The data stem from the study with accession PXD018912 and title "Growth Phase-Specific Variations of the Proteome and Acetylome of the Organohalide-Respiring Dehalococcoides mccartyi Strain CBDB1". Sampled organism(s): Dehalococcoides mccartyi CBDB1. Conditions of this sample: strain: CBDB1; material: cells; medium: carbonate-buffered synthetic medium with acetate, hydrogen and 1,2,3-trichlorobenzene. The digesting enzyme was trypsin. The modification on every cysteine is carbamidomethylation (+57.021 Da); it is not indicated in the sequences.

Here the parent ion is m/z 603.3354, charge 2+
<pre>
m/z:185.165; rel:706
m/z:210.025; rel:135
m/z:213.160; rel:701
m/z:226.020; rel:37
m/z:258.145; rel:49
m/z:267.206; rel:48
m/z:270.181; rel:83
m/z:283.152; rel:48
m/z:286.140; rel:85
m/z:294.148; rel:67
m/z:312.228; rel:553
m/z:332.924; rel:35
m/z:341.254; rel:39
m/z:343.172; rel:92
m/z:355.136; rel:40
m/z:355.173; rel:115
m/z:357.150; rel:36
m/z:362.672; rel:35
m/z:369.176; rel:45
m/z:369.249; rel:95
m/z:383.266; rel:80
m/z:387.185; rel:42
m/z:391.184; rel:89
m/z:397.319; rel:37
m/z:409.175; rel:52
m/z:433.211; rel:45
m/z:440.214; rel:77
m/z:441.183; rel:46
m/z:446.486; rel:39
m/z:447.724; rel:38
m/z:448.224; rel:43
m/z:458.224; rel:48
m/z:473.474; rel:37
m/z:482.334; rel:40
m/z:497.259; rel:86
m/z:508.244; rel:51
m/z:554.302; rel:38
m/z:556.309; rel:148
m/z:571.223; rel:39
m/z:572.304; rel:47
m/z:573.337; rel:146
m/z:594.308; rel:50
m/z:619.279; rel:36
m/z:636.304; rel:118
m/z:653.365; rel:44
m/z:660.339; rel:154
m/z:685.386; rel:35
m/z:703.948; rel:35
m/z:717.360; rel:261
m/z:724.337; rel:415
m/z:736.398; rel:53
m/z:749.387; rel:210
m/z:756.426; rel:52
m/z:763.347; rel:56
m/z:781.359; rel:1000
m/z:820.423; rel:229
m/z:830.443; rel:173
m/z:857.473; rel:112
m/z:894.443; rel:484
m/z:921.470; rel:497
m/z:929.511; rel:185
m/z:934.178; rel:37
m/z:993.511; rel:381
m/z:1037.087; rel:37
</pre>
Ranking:
1) VIVIGPSVM[Oxidation]M[Oxidation]K [0.99]
Modifications: oxidation on M9 and oxidation on M10
Molecular formula: C53H96N12O15S2
Calculated mass: 1204.6560 Da
Error: +0.2 ppm
Taxon: Dehalococcoides mccartyi
Observed mass: 1204.656 Da
Fragment assignments:
<pre>
m/z:185.165; rel:706; ion:a(2)
m/z:210.025; rel:135; ion:unknown
m/z:213.160; rel:701; ion:b(2)
m/z:226.020; rel:37; ion:unknown
m/z:258.145; rel:49; ion:unknown
m/z:267.206; rel:48; ion:unknown
m/z:270.181; rel:83; ion:internal-VIG
m/z:283.152; rel:48; ion:unknown
m/z:286.140; rel:85; ion:unknown
m/z:294.148; rel:67; ion:y(2)
m/z:312.228; rel:553; ion:b(3)
m/z:332.924; rel:35; ion:unknown
m/z:341.254; rel:39; ion:unknown
m/z:343.172; rel:92; ion:unknown
m/z:355.136; rel:40; ion:unknown
m/z:355.173; rel:115; ion:unknown
m/z:357.150; rel:36; ion:unknown
m/z:362.672; rel:35; ion:y(6)^2+
m/z:369.176; rel:45; ion:unknown
m/z:369.249; rel:95; ion:unknown
m/z:383.266; rel:80; ion:internal-IVIG
m/z:387.185; rel:42; ion:unknown
m/z:391.184; rel:89; ion:y(7)^2+
m/z:397.319; rel:37; ion:unknown
m/z:409.175; rel:52; ion:unknown
m/z:433.211; rel:45; ion:unknown
m/z:440.214; rel:77; ion:unknown
m/z:441.183; rel:46; ion:y(3)
m/z:446.486; rel:39; ion:unknown
m/z:447.724; rel:38; ion:y(8)^2+
m/z:448.224; rel:43; ion:y(8)^2+ 13C
m/z:458.224; rel:48; ion:unknown
m/z:473.474; rel:37; ion:unknown
m/z:482.334; rel:40; ion:b(5)
m/z:497.259; rel:86; ion:y(9)^2+
m/z:508.244; rel:51; ion:unknown
m/z:554.302; rel:38; ion:unknown
m/z:556.309; rel:148; ion:unknown
m/z:571.223; rel:39; ion:unknown
m/z:572.304; rel:47; ion:unknown
m/z:573.337; rel:146; ion:unknown
m/z:594.308; rel:50; ion:unknown
m/z:619.279; rel:36; ion:unknown
m/z:636.304; rel:118; ion:unknown
m/z:653.365; rel:44; ion:unknown
m/z:660.339; rel:154; ion:y(6)-CH4SO
m/z:685.386; rel:35; ion:unknown
m/z:703.948; rel:35; ion:unknown
m/z:717.360; rel:261; ion:y(7)-CH4SO
m/z:724.337; rel:415; ion:y(6)
m/z:736.398; rel:53; ion:unknown
m/z:749.387; rel:210; ion:unknown
m/z:756.426; rel:52; ion:unknown
m/z:763.347; rel:56; ion:y(7)-H2O
m/z:781.359; rel:1000; ion:y(7)
m/z:820.423; rel:229; ion:unknown
m/z:830.443; rel:173; ion:y(8)-CH4SO
m/z:857.473; rel:112; ion:unknown
m/z:894.443; rel:484; ion:y(8)
m/z:921.470; rel:497; ion:unknown
m/z:929.511; rel:185; ion:y(9)-CH4SO
m/z:934.178; rel:37; ion:unknown
m/z:993.511; rel:381; ion:y(9)
m/z:1037.087; rel:37; ion:unknown
</pre>
Probably co-isolated: DGITAIQVDM[Oxidation]K/2 at m/z 603.81, with 286.140 is b(3), 387.185 is b(4), 409.175 is y(3), 458.224 is b(5), 508.244 is y(4), 636.304 is y(5), 749.387 is y(6), 820.423 is y(7), 921.470 is y(8)